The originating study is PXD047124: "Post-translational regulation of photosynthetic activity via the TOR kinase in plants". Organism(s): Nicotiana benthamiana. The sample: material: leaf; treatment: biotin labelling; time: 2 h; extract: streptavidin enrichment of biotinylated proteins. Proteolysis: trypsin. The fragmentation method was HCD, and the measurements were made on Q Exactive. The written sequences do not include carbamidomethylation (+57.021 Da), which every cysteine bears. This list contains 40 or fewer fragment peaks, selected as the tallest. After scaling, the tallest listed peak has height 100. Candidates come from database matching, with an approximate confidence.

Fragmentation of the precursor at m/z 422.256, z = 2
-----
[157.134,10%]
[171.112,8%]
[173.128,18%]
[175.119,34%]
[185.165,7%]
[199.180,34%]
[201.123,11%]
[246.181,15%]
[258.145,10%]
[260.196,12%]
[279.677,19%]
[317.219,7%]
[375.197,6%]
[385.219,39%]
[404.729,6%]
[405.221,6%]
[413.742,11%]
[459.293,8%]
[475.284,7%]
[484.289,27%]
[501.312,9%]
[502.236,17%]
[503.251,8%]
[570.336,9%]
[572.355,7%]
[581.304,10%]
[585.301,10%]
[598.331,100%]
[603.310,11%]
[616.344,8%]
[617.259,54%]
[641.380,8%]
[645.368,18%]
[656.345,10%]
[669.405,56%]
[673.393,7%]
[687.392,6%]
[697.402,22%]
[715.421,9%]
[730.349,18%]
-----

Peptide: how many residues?
7 residues long.

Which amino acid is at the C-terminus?
Lysine [K].

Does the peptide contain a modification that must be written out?
Modifications to report: none.

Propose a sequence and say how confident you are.
RIDVNVK - almost certain, 99%

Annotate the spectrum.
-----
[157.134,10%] unassigned
[171.112,8%] unassigned
[173.128,18%] unassigned
[175.119,34%] unassigned
[185.165,7%] unassigned
[199.180,34%] unassigned
[201.123,11%] unassigned
[246.181,15%] y2
[258.145,10%] unassigned
[260.196,12%] unassigned
[279.677,19%] unassigned
[317.219,7%] unassigned
[375.197,6%] unassigned
[385.219,39%] b3
[404.729,6%] unassigned
[405.221,6%] unassigned
[413.742,11%] parent-NH3++
[459.293,8%] y4
[475.284,7%] unassigned
[484.289,27%] b4
[501.312,9%] unassigned
[502.236,17%] unassigned
[503.251,8%] unassigned
[570.336,9%] a5
[572.355,7%] unassigned
[581.304,10%] b5-NH3
[585.301,10%] unassigned
[598.331,100%] b5
[603.310,11%] unassigned
[616.344,8%] unassigned
[617.259,54%] unassigned
[641.380,8%] unassigned
[645.368,18%] unassigned
[656.345,10%] unassigned
[669.405,56%] a6
[673.393,7%] unassigned
[687.392,6%] unassigned
[697.402,22%] b6
[715.421,9%] unassigned
[730.349,18%] unassigned
-----

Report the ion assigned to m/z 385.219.
It is b3 at m/z 385.219: the first 3 residues (RID), charge 1+.